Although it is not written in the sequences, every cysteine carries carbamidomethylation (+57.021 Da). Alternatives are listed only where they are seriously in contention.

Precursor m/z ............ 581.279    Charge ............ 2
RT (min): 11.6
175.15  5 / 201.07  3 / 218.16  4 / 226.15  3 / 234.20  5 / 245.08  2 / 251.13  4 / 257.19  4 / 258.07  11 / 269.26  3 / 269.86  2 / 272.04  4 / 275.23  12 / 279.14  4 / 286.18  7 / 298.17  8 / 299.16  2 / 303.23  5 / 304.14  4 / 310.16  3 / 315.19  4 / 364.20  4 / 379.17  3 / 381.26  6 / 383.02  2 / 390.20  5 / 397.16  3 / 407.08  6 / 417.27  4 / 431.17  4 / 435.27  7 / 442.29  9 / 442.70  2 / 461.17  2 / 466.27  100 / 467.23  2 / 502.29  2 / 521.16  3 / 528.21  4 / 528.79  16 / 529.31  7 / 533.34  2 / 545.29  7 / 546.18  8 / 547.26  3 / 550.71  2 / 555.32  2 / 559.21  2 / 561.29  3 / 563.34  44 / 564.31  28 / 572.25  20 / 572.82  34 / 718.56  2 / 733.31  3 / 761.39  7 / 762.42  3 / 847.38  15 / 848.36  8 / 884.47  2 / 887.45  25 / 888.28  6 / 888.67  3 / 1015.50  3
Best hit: WKEQEADQK, 0.99
Modified residues: none | Elemental formula: C50H76N14O18 | Monoisotopic mass: 1160.5462 Da | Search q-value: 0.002 | Neutral mass: 1160.543 Da | Order not fixed by the main ion series: W1-K2, E3-E5
Labelled peaks:
175.15  5 [?] / 201.07  3 [?] / 218.16  4 [?] / 226.15  3 [?] / 234.20  5 [?] / 245.08  2 [?] / 251.13  4 [?] / 257.19  4 [y2-H2O] / 258.07  11 [y2-NH3] / 269.26  3 [?] / 269.86  2 [?] / 272.04  4 [?] / 275.23  12 [y2] / 279.14  4 [?] / 286.18  7 [?] / 298.17  8 [b2-NH3] / 299.16  2 [?] / 303.23  5 [?] / 304.14  4 [?] / 310.16  3 [?] / 315.19  4 [b2] / 364.20  4 [?] / 379.17  3 [?] / 381.26  6 [?] / 383.02  2 [?] / 390.20  5 [y3] / 397.16  3 [?] / 407.08  6 [?] / 417.27  4 [?] / 431.17  4 [?] / 435.27  7 [?] / 442.29  9 [?] / 442.70  2 [?] / 461.17  2 [y4] / 466.27  100 [?] / 467.23  2 [?] / 502.29  2 [?] / 521.16  3 [?] / 528.21  4 [?] / 528.79  16 [?] / 529.31  7 [?] / 533.34  2 [?] / 545.29  7 [?] / 546.18  8 [?] / 547.26  3 [?] / 550.71  2 [?] / 555.32  2 [b4-NH3] / 559.21  2 [?] / 561.29  3 [?] / 563.34  44 [?] / 564.31  28 [?] / 572.25  20 [?] / 572.82  34 [?] / 718.56  2 [?] / 733.31  3 [?] / 761.39  7 [?] / 762.42  3 [?] / 847.38  15 [y7] / 848.36  8 [y7 13C] / 884.47  2 [?] / 887.45  25 [b7] / 888.28  6 [b7 13C] / 888.67  3 [?] / 1015.50  3 [b8]

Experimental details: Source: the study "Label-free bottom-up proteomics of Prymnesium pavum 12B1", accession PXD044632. The sample is from Prymnesium parvum. Sample details: strain: 12B1; material: lyophilized cell pellet; extract: tryptic peptides (urea/SDS lysate). Protease: trypsin. Tandem mass spectra were obtained on Orbitrap Fusion by means of CID fragmentation. Low-resolution MS/MS; allow 0.5 m/z on fragment masses.